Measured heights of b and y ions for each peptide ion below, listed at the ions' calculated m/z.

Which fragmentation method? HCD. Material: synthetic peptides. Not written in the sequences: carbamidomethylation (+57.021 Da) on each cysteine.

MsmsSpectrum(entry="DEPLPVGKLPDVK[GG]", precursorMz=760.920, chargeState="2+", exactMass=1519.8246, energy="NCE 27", mz_array=[245.077, 261.156, 342.130, 360.224, 455.214, 533.816, 552.266, 572.304, 590.358, 638.885, 651.335, 685.388, 703.406, 813.483, 870.504, 949.535, 969.573, 1066.625, 1161.615, 1179.710, 1260.683, 1276.762], intensity_array=[14, 20, 43, 8, 13, 60, 2, 27, 3, 24, 2, 5, 1, 2, 14, 8, 4, 100, 5, 4, 6, 3], label=["b2", "y1", "b3", "y2", "b4", "y9++", "b5", "y4", "y10++", "y11++", "b6", "y5", "y12++", "y6", "y7", "b9", "y8", "y9", "b11", "y10", "b12", "y11"])

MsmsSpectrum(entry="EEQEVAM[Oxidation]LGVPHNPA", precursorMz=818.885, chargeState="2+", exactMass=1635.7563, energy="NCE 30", mz_array=[187.108, 259.092, 301.151, 387.151, 438.210, 516.194, 535.262, 634.331, 691.352, 804.436, 951.472, 1022.509, 1121.577], intensity_array=[16, 7, 15, 8, 5, 17, 100, 12, 15, 10, 11, 36, 9], label=["y2", "b2", "y3", "b3", "y4", "b4", "y5", "y6", "y7", "y8", "y9", "y10", "y11"])

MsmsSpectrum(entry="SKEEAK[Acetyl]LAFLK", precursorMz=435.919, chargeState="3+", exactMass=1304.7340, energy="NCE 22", mz_array=[147.113, 216.134, 239.655, 260.197, 273.132, 296.197, 345.177, 358.185, 381.250, 407.265, 414.727, 416.768, 450.245, 474.219, 478.302, 545.257, 545.811, 591.386, 609.858, 715.362, 761.492, 828.446, 899.483, 1046.552], intensity_array=[10, 7, 3, 8, 3, 13, 3, 43, 15, 27, 12, 7, 5, 7, 79, 12, 4, 100, 5, 40, 9, 7, 3, 4], label=["y1", "b2", "y4++", "y2", "b5++", "y5++", "b3", "b6++", "y6++", "y3", "b7++", "y7++", "b8++", "b4", "y4", "b5", "y9++", "y5", "y10++", "b6", "y6", "b7", "b8", "b9"])

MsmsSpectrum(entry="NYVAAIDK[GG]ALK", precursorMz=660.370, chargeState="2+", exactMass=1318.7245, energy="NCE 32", mz_array=[147.113, 260.197, 278.114, 331.234, 377.182, 448.219, 519.256, 573.372, 688.399, 801.483, 872.520, 943.557, 1042.625], intensity_array=[10, 6, 53, 3, 36, 8, 3, 10, 16, 20, 41, 100, 36], label=["y1", "y2", "b2", "y3", "b3", "b4", "b5", "y4", "y5", "y6", "y7", "y8", "y9"])